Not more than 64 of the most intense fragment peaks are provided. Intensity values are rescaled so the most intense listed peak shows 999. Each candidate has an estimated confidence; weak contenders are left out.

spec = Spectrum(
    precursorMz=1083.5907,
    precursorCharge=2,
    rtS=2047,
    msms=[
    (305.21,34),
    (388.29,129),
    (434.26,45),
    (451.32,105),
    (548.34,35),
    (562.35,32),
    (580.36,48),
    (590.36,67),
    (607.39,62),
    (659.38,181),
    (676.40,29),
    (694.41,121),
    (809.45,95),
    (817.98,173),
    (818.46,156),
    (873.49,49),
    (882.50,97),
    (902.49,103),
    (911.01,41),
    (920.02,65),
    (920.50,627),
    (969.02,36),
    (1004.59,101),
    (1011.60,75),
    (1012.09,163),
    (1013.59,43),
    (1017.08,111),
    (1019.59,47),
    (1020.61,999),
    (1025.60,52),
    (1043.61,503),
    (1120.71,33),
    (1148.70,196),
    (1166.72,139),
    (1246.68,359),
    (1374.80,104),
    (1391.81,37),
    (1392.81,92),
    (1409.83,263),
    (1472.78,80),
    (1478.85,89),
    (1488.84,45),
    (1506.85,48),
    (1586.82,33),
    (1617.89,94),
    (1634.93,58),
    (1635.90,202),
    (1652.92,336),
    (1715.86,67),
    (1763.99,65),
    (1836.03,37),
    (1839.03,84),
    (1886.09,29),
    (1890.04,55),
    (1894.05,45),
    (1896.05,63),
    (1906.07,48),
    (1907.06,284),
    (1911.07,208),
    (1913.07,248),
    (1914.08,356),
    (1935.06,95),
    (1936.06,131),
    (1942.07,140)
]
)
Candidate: [+304.2071]-ERS[+79.9663]GK[+304.2071]PENEK[+304.2071] [secure, 99%]
Monoisotopic mass: 2165.1663 Da
Mass error: +0.2 ppm
Matched intensity: 36%
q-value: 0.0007
Source protein: Eukaryotic translation initiation factor 3 subunit A (PF3D7_1212700, Q8I5S6)
Position in protein: 1240-1249
Protein's organism: Plasmodium falciparum
Residues the ladder does not order: G4-K5, P6-E7
Peak identities: y1 at 451.32 | y2 at 580.36 | y3 at 694.41 | y5 at 920.50 | y7 at 1409.83 | b1 at 434.26 | b2 at 590.36 | b5 at 1246.68 | b7 at 1472.78 | b8 at 1586.82 | b9 at 1715.86 | y2-H2O at 562.35 | y3-H2O at 676.40 | y5-H2O at 902.49 | y7-H2O at 1391.81 | y7-NH3 at 1392.81 | y8-H3PO4 at 1478.85 | y9-H3PO4++ at 817.98 | b3-H3PO4 at 659.38 | b5-H3PO4 at 1148.70 | b7-H3PO4 at 1374.80 | b8-H3PO4 at 1488.84 | b9-H3PO4 at 1617.89 | b9-H3PO4++ at 809.45 | tag ion at 305.21

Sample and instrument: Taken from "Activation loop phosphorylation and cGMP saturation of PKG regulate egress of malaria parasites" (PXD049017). The sample was taken from Plasmodium falciparum 3D7. Sample details: strain: 3D7; material: schizonts; treatment: compound 2 for 2 h then washout for 15 min; extract: phosphopeptides (SMOAC TiO2 and Fe-NTA), high pH reversed-phase fraction; tmt mix: PKG-GFP control, pkg T695A and pkg T695E lines (rapamycin treated), 3 biological x 2 technical replicates; fraction: 4. Proteins were subjected to digestion with trypsin. Spectra were acquired by CID fragmentation; the instrument was Orbitrap Eclipse.